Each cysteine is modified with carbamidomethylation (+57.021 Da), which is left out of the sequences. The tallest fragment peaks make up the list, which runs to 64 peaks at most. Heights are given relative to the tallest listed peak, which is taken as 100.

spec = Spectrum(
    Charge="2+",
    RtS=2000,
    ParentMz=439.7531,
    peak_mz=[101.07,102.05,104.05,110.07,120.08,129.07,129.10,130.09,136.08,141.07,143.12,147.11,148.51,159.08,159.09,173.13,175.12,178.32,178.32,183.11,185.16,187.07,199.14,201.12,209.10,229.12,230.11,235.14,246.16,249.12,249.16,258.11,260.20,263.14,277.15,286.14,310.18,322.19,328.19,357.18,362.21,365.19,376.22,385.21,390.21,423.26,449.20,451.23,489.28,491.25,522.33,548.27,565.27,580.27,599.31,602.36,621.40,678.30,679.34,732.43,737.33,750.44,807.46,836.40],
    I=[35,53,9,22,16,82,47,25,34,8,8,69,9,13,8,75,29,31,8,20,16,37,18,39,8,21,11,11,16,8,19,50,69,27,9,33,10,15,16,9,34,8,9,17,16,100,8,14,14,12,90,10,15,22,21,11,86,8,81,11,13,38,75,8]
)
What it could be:
1) AGEVVYLK (99%)
Precursor mass error: +0.8 ppm
Matched intensity: 69%
Bond coverage: 7 of 7
Order not fixed by the main ion series: none
Assignments: a2 101.07, Imm-E 102.05, b2 129.07, y1-H2O 129.10, y1-NH3 130.09, Imm-Y 136.08, y1 147.11, internal GE-CO 159.08, internal GE 187.07, internal VV 199.14, internal EV-CO 201.12, internal EV 229.12, a3 230.11, internal VY-CO 235.14, internal YL-CO 249.16, b3 258.11, y2 260.20, internal VY 263.14, internal YL 277.15, internal GEV 286.14, internal EVV-H2O 310.18, internal EVV 328.19, b4 357.18, internal VVY 362.21, internal VYL 376.22, internal GEVV 385.21, y3 423.26, internal EVVY 491.25, y4 522.33, y5 621.40, y6-H2O 732.43, y6 750.44, y7 807.46

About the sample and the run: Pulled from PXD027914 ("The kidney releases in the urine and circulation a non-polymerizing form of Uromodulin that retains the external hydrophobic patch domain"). Proteolysis was carried out with trypsin. Fragmentation mode: HCD.